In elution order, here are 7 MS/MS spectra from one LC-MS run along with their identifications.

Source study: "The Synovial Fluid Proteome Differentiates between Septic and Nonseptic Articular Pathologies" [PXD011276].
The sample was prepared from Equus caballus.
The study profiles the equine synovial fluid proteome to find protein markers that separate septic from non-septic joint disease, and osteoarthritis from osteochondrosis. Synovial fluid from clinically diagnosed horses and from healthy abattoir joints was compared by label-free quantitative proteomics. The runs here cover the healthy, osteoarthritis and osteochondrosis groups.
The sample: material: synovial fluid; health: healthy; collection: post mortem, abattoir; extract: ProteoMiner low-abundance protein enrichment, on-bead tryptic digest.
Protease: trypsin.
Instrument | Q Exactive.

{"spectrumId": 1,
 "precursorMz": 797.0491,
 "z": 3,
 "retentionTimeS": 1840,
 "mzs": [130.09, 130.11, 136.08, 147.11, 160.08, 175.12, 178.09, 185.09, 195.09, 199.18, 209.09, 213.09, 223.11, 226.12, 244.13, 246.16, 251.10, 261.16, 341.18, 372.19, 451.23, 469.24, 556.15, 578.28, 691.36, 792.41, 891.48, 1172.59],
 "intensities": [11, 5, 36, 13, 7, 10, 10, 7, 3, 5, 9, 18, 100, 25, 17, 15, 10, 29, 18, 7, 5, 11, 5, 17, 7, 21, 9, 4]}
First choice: SYPDKQFTYSSGHVTLSTENK
Posterior probability: 90%
Formula: C105H157N27O37
Intensity explained: 78%
Taxon: Equus caballus
Order taken from the database: S1-Y2, P3-S10, S11-H13, S17-E19
Marked peaks: 223.11 a2 | 136.08 imm Y | 261.16 y2 | 792.41 y7 | 213.09 internal-PD | 341.18 internal-PDK | 578.28 y5 | 244.13 y2-17 | 147.11 y1 | 130.09 y1-17 | 469.24 internal-PDKQ | 251.10 b2 | 891.48 y8 | 185.09 internal-PD-28 | 372.19 y3-18 | 691.36 y6 | 1172.59 y11 | 195.09 internal-GH

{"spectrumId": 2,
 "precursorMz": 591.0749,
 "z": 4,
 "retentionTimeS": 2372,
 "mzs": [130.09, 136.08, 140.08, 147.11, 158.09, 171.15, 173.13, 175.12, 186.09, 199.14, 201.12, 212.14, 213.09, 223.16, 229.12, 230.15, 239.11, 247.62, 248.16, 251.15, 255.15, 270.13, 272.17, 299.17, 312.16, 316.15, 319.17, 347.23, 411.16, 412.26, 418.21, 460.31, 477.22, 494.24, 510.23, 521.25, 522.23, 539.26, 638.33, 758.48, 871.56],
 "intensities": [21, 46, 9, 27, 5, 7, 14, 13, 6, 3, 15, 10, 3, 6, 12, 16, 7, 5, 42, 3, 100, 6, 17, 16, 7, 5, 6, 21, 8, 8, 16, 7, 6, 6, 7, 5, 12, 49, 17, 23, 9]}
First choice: KDGTHVVETVDATHIGQLIVTK
Posterior probability: 90%
Formula: C103H173N29O34
Intensity explained: 63%
Taxon: Equus caballus
Order taken from the database: K1-H5, V7-A12, T13-H14, G16-L18
Marked peaks: 539.26 b5 | 248.16 y2 | 147.11 y1 | 758.48 y7 | 347.23 y3 | 130.09 y1-17 | 638.33 b6 | 299.17 internal-IGQ | 230.15 y2-18 | 418.21 b12^3 | 201.12 internal-TV | 173.13 internal-TV-28 | 522.23 b5-17 | 229.12 internal-VE | 871.56 y8 | 412.26 internal-IGQL | 411.16 internal-DGTH | 460.31 y4 | 239.11 internal-TH | 171.15 internal-VV-28 | 186.09 internal-GQ | 223.16 internal-HI-28 | 270.13 b5^2 | 521.25 b5-18 | 158.09 internal-GQ-28 | 316.15 internal-TVD | 251.15 internal-HI | 199.14 internal-VV

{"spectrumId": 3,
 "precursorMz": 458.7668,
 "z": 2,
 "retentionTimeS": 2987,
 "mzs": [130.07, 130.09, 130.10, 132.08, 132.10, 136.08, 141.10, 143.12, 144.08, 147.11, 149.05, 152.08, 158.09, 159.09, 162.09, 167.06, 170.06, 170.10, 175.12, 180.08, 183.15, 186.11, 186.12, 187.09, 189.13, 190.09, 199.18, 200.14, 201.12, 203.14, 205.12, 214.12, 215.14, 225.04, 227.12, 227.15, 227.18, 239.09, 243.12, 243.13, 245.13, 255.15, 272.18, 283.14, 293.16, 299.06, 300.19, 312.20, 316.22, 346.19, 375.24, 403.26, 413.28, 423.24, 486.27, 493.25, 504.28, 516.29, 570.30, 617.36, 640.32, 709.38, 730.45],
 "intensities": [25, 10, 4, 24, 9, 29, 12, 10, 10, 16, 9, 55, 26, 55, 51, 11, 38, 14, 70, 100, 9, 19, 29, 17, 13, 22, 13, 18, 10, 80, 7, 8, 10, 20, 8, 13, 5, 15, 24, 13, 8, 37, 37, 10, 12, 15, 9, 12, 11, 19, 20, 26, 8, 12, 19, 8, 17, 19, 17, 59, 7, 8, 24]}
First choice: WLLELSR
Posterior probability: 99%
Formula: C43H69N11O11
Intensity explained: 25%
Taxon: Equus caballus
Order taken from the database: L5-S6
Marked peaks: 175.12 y1 | 617.36 y5 | 159.09 imm W | 272.18 a2 | 158.09 y1-17 | 730.45 y6 | 375.24 y3 | 486.27 y4-18 | 504.28 y4 | 245.13 y2-17

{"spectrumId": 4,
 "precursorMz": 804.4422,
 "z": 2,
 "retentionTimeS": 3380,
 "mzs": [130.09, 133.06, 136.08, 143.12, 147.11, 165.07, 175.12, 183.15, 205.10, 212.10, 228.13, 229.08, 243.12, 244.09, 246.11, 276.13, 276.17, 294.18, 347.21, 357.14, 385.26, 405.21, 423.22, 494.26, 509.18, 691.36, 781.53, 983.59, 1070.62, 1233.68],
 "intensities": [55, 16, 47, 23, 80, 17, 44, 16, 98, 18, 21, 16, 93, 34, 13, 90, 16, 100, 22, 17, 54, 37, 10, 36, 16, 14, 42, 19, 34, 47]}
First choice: FGAVYSSDGILIPIR
Posterior probability: 99%
Formula: C75H118N18O21
Intensity explained: 43%
Taxon: Equus caballus
Order taken from the database: F1-G2, S7-D8, G9-I12, P13-I14
Marked peaks: 205.10 b2 | 276.13 b3 | 385.26 y3 | 136.08 imm Y | 1233.68 y11 | 175.12 y1 | 781.53 y7 | 1070.62 y10 | 228.13 internal-GAV | 983.59 y9

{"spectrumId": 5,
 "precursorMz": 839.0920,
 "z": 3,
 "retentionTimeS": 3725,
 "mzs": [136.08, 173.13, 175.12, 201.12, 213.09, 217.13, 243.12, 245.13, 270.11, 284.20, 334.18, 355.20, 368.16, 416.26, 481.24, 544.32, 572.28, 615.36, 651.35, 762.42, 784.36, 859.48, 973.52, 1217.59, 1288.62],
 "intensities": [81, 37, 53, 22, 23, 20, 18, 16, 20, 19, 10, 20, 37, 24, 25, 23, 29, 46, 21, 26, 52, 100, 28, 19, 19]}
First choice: VSNGAGPM[Oxidation]VVSLVADENPFAQGALR
Posterior probability: 90%
Formula: C108H175N31O36S
Intensity explained: 61%
Taxon: Equus caballus
Order taken from the database: V1-V13, D15-E16, G22-L24
Marked peaks: 859.48 y8 | 175.12 y1 | 615.36 y6 | 173.13 internal-SL-28 | 572.28 internal-PFAQGA | 973.52 y9 | 762.42 y7 | 416.26 y4 | 544.32 y5 | 201.12 internal-SL | 217.13 internal-PF-28 | 1288.62 y12 | 1217.59 y11 | 284.20 internal-LVA | 245.13 internal-PF

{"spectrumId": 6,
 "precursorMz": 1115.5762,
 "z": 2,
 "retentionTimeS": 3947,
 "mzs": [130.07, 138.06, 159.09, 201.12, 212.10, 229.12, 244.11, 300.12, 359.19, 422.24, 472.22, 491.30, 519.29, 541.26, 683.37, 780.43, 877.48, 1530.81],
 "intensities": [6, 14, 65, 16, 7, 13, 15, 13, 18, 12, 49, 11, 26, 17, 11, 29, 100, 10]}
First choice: DIWGVEPSDLQIPPPNLPKD
Posterior probability: 90%
Formula: C102H156N24O32
Intensity explained: 93%
Taxon: Equus caballus
Order taken from the database: D1-I2, W3-G4, V5-E6, P7-I12, P15-L17, P18-D20
Marked peaks: 877.48 y8 | 159.09 imm W | 472.22 b4 | 780.43 y7 | 519.29 internal-PPPNL | 359.19 y3 | 541.26 internal-PSDLQ | 201.12 a2 | 244.11 internal-WG | 229.12 b2 | 300.12 internal-PSD | 422.24 internal-PPNL | 683.37 y6 | 1530.81 y14 | 212.10 internal-PN

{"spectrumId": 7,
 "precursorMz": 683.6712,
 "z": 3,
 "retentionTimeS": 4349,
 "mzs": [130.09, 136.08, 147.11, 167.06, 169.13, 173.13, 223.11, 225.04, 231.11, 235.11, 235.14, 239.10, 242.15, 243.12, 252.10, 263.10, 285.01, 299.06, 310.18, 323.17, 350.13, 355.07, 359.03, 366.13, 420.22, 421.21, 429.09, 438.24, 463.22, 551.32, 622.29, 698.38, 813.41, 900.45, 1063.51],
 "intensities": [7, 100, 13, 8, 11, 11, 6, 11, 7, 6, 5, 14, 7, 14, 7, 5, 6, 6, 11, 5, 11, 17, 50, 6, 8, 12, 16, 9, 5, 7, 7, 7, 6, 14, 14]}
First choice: NGPVEAAFTVYSDFLQYK
Posterior probability: 90%
Formula: C96H137N21O29
Intensity explained: 59%
Order taken from the database: N1-V10
Marked peaks: 136.08 imm Y | 900.45 y7 | 1063.51 y8 | 147.11 y1 | 421.21 y3-17 | 350.13 internal-SDF | 310.18 y2 | 438.24 y3 | 420.22 y3-18 | 130.09 y1-17 | 698.38 y5 | 551.32 y4 | 252.10 b3-17 | 622.29 b7-17 | 242.15 internal-LQ | 235.11 internal-DF-28 | 813.41 y6 | 366.13 internal-YSD | 263.10 internal-DF | 463.22 internal-SDFL